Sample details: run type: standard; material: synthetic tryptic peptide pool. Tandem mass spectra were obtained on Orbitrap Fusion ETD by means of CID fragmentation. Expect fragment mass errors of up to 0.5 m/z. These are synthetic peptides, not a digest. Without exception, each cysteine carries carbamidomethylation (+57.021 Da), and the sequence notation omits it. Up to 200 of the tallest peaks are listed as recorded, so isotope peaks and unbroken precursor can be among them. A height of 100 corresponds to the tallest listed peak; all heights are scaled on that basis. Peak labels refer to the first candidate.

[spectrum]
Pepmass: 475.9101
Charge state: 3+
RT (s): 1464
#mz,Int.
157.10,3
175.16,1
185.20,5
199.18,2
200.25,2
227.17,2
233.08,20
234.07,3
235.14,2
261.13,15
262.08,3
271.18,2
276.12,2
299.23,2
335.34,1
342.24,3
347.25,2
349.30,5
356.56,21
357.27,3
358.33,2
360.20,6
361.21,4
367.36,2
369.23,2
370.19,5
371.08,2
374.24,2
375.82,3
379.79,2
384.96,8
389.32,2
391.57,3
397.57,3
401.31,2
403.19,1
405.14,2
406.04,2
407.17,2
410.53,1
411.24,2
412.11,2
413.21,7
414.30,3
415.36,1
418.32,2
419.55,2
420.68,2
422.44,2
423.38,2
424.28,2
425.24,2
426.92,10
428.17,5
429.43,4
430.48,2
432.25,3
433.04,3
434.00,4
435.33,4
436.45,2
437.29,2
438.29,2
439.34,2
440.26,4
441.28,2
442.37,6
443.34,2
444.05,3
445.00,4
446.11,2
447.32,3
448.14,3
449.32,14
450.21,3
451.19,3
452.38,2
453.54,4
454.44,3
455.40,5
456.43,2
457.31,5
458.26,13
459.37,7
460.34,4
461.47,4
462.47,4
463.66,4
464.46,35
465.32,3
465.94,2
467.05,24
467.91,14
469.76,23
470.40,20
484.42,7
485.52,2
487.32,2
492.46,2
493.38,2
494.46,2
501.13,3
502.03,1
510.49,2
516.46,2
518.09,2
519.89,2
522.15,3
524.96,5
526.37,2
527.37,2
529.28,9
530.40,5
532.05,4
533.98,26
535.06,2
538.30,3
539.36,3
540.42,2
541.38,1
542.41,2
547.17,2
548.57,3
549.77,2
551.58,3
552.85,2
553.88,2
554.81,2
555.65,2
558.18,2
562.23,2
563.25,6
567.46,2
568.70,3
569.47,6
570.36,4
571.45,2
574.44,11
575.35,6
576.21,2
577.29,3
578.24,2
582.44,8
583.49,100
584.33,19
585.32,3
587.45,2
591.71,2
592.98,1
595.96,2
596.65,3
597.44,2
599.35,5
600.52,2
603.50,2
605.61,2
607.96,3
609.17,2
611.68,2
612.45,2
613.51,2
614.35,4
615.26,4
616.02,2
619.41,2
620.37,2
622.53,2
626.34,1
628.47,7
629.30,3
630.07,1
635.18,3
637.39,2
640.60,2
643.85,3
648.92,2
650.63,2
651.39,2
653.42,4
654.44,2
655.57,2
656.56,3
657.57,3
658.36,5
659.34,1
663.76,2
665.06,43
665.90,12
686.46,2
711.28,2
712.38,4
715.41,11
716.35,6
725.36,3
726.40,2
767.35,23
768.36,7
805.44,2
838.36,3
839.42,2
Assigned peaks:
m/z 529.28: y(5)
m/z 658.36: y(6)
m/z 715.41: y(7)
m/z 426.92: y(8)^2
m/z 533.98: y(10)^2
m/z 583.49: y(11)^2
m/z 665.06: y(12)^2
m/z 261.13: b(2)
m/z 360.20: b(3)
m/z 449.32: b(8)^2
m/z 233.08: a(2)
m/z 356.56: b(6)^2 or y(10)^3
m/z 574.44: y(11)-H2O^2 or b(5)
m/z 659.34: y(6)+i
m/z 716.35: y(7)+i
Suggested sequence: PYVVDHGESGPLR
Est. probability: 99%
Mods: none | Elemental formula: C63H96N18O20 | Error: +2.6 ppm | Backbone bonds with an ion: 7 of 12 | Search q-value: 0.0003 | Cleavage: one end was not made by the enzyme